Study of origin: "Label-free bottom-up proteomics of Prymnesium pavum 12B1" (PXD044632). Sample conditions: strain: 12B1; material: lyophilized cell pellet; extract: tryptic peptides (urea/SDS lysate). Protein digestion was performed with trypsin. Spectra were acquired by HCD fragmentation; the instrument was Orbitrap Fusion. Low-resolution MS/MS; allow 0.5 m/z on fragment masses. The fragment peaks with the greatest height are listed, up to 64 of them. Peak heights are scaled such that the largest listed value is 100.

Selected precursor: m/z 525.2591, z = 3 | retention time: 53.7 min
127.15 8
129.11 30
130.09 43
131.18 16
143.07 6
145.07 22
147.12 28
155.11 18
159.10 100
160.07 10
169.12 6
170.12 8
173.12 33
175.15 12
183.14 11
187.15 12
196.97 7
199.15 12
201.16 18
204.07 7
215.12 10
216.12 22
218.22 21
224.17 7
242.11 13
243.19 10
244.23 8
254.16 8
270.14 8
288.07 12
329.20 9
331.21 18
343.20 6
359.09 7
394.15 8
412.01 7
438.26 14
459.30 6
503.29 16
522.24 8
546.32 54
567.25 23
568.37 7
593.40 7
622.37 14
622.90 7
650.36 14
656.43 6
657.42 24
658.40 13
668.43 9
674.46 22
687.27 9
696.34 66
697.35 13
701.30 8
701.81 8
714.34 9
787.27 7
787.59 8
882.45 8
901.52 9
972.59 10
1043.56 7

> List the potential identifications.
ATSAEAAANHFTNIR
P(correct): 0.99

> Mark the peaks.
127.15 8 unknown
129.11 30 unknown
130.09 43 unknown
131.18 16 unknown
143.07 6 unknown
145.07 22 a2
147.12 28 unknown
155.11 18 b2-H2O
159.10 100 unknown
160.07 10 unknown
169.12 6 unknown
170.12 8 unknown
173.12 33 b2
175.15 12 y1
183.14 11 unknown
187.15 12 unknown
196.97 7 unknown
199.15 12 unknown
201.16 18 unknown
204.07 7 unknown
215.12 10 unknown
216.12 22 unknown
218.22 21 unknown
224.17 7 unknown
242.11 13 b3-H2O
243.19 10 unknown
244.23 8 unknown
254.16 8 unknown
270.14 8 y2-H2O
288.07 12 y2
329.20 9 unknown
331.21 18 b4
343.20 6 unknown
359.09 7 unknown
394.15 8 unknown
412.01 7 unknown
438.26 14 unknown
459.30 6 unknown
503.29 16 y4
522.24 8 y9++
546.32 54 unknown
567.25 23 unknown
568.37 7 unknown
593.40 7 unknown
622.37 14 y11++
622.90 7 unknown
650.36 14 y5
656.43 6 unknown
657.42 24 unknown
658.40 13 unknown
668.43 9 unknown
674.46 22 unknown
687.27 9 unknown
696.34 66 unknown
697.35 13 unknown
701.30 8 unknown
701.81 8 y13++
714.34 9 unknown
787.27 7 unknown
787.59 8 unknown
882.45 8 unknown
901.52 9 y7
972.59 10 y8
1043.56 7 y9

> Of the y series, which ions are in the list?
y1, y2, y4, y5, y7, y8, y9, y11 and y13.

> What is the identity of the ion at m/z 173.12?
The peak at m/z 173.12 belongs to b2, i.e. the first 2 residues (AT), charge 1+.

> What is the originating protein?
P-type Ca(2+) transporter (AB1Y20_019760, A0AB34JSQ9), residues 503 to 517.

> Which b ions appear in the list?
b2 and b4.